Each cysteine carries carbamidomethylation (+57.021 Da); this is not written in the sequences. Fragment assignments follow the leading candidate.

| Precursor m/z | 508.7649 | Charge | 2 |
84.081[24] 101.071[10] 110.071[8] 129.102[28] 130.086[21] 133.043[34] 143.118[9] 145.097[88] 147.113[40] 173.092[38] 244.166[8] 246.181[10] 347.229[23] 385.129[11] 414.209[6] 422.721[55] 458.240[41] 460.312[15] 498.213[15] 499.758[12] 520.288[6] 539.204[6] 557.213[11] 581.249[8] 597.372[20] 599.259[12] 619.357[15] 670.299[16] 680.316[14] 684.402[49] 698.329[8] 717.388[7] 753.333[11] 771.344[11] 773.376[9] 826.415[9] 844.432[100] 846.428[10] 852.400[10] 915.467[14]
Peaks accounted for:
y(1) +K	147.11
y(2) +V	246.18
y(3) +T	347.23
y(4) +I	460.31
y(5) +H	597.37
y(6) +S	684.40
y(7) +C	844.43
y(7)(2+)	422.72
y(8) +A	915.47
y(8)(2+)	458.24
b(2) +TA	173.09
b(5) +CSH	557.21
b(6) +I	670.30
b(7) +T	771.34
y(1)-18	129.10
y(1)-17	130.09
y(7)-17(2+)	414.21
b(5)-18	539.20
b(7)-18	753.33
b(8)-18	852.40
a(2)	145.10
p-18(2+)	499.76
int(CSH)	385.13
int(CSHI)	498.21
imm K-17	84.08
imm H	110.07
imm C(cam)	133.04
Interpretation: TACSHITVK, probability 99%
Modifications: only the fixed ones
Molecular formula: C42H73N13O14S
Theoretical neutral mass: 1015.5121 Da
Precursor mass error: +3.1 ppm
Explained intensity: 85%
Cleavages seen: 8 of 8
Protein match: Trichohyalin (TGME49_225200, S8EXC3)
Species: Toxoplasma gondii
Precursor neutral mass: 1015.515 Da

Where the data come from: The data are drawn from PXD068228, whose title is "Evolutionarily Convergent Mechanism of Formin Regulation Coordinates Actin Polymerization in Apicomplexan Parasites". Source species: Toxoplasma gondii ME49. The sample: strain: ME49; extract: in-gel tryptic digest. enzyme=trypsin. The data come from Orbitrap Eclipse.